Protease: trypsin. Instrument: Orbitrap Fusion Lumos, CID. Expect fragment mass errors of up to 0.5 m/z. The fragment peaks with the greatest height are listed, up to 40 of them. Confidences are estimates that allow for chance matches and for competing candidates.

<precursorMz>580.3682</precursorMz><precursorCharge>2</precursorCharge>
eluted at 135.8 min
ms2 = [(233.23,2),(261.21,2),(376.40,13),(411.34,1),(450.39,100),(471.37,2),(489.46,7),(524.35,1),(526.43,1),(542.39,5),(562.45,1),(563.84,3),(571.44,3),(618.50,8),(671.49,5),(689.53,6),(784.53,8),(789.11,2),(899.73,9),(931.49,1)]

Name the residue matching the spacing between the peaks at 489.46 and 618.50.
A gap of 129.04 fits glutamate (E), residue mass 129.04.

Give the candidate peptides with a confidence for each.
FIPLAELK(+229.16) [high, 99%]

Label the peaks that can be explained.
a2	233.23
b2	261.21
y1	376.40
y6^2	450.39
y2	489.46
b5	542.39
precursor-H2O^2	571.44
y3	618.50
y4	689.53
b7	784.53
y6	899.73